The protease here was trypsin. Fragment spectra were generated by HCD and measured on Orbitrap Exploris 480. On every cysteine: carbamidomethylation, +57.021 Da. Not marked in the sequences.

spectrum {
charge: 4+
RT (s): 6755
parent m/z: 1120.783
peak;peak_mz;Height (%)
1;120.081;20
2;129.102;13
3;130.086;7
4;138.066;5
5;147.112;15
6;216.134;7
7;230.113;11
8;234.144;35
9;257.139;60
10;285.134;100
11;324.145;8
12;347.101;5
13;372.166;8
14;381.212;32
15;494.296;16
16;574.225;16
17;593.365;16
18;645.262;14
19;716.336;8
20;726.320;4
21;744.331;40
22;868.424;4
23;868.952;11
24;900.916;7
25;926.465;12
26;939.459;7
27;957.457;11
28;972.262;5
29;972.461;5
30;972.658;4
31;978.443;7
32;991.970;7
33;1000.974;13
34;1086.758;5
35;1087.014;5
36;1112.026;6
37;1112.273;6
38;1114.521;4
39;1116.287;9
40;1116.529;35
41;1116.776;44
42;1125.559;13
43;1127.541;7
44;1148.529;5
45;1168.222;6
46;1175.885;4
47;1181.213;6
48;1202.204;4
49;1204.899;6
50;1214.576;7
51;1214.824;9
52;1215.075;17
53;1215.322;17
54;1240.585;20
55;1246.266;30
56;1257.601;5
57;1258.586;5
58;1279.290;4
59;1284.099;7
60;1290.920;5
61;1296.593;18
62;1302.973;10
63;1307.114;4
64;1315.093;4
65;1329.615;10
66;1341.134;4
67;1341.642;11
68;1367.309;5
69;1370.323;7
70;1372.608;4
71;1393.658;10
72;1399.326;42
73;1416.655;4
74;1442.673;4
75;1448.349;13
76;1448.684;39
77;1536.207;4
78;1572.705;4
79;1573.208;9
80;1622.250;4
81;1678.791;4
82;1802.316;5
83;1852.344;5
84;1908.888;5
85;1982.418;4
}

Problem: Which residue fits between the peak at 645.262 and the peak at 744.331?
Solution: Gap of 99.069 observed, consistent with residue mass 99.068 for valine (V).

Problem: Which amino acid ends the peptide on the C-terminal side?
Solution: Lysine, symbol K.

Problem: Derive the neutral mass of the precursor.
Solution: 4479.103 Da; that is (m/z − 1.00728) times 4.

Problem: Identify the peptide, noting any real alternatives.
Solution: HFSSDAVPHPRFYCVLSPEASEDDLNRLDSVACDVLFSK
Confidence: confident, 99%

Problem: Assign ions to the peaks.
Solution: 147.112 is y1, 234.144 is y2, 381.212 is y3, 494.296 is y4, 593.365 is y5, 868.424 is y7, 939.459 is y8, 1125.559 is y10, 1240.585 is y11, 868.952 is y15^2, 926.465 is y16^2, 1127.541 is y20^2, 1284.099 is y23^2, 1168.222 is y30^3, 1246.266 is y32^3, 1279.290 is y33^3, 1302.973 is y34^3, 1370.323 is y36^3, 1399.326 is y37^3, 1448.349 is y38^3, 285.134 is b2, 372.166 is b3, 574.225 is b5, 645.262 is b6, 744.331 is b7, 978.443 is b9, 900.916 is b15^2, 957.457 is b16^2, 1000.974 is b17^2, 1315.093 is b23^2, 1372.608 is b24^2, 1181.213 is b31^3, 1204.899 is b32^3, 1296.593 is b34^3, 1329.615 is b35^3, 1367.309 is b36^3, 129.102 is y1-H2O, 130.086 is y1-NH3, 216.134 is y2-H2O, 726.320 is b7-H2O, 1214.576 is b11-NH3, 991.970 is b17-H2O^2, 257.139 is a2, 716.336 is a7, 1116.529 is precursor-NH3^4, 347.101 is internal ACD, 120.081 is Imm-F, 1116.776 is precursor-NH3^4 iso1, 1448.684 is y38^3 iso1

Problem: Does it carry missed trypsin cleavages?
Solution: 2 found, after R11 and R27.

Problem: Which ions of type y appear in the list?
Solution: y1, y2, y3, y4, y5, y7, y8, y10, y11, y15, y16, y20, y23, y30, y32, y33, y34, y36, y37 and y38.